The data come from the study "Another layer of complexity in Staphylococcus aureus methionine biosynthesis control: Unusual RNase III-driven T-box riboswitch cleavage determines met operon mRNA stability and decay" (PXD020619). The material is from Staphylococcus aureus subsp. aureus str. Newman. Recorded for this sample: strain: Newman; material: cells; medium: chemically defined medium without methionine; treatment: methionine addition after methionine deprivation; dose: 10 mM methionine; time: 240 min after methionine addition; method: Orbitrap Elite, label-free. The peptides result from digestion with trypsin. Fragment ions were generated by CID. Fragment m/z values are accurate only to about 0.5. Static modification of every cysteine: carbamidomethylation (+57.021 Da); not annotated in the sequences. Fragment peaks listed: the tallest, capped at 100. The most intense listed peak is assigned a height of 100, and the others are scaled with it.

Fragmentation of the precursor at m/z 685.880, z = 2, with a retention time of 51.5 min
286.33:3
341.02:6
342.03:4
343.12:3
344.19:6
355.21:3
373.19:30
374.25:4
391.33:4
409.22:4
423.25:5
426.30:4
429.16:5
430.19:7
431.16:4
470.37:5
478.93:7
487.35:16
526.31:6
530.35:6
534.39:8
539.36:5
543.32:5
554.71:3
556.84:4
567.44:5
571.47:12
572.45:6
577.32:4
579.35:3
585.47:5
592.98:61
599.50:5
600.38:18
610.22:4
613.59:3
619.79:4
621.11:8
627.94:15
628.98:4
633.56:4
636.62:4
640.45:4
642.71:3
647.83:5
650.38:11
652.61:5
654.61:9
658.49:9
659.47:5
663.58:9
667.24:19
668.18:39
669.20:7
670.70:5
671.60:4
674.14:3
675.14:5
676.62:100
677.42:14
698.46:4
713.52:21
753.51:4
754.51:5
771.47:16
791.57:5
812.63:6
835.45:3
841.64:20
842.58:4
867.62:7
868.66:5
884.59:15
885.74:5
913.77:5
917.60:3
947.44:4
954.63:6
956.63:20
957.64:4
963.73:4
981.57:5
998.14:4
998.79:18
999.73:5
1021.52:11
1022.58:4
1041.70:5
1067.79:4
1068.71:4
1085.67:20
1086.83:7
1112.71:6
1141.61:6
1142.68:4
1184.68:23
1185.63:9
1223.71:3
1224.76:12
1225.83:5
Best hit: SVVEDKILNPEK
Reliability: 99%
Calculated monoisotopic mass: 1369.7453 Da | Matched intensity: 53% | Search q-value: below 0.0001 | From protein: Foldase protein PrsA (prsA, A6QI23) | Neutral mass: 1369.745 Da | Residues whose order the peaks leave open: S1-V2, P10-E11
Annotated peaks: 286.33 [b3] | 373.19 [y3] | 374.25 [y3 isotope] | 487.35 [y4] | 530.35 [b5] | 534.39 [y9-H2O²⁺] | 592.98 [y10²⁺] | 600.38 [y5] | 640.45 [b6-H2O] | 658.49 [b6] | 659.47 [b6 isotope] | 676.62 [precursor-H2O²⁺] | 713.52 [y6] | 753.51 [b7-H2O] | 754.51 [b7-NH3] | 771.47 [b7] | 841.64 [y7] | 842.58 [y7 isotope] | 867.62 [b8-NH3] | 868.66 [b8-NH3 isotope] | 884.59 [b8] | 885.74 [b8 isotope] | 956.63 [y8] | 957.64 [y8 isotope] | 981.57 [b9-NH3] | 1085.67 [y9] | 1086.83 [y9 isotope] | 1184.68 [y10] | 1185.63 [y10 isotope] | 1224.76 [b11] | 1225.83 [b11 isotope]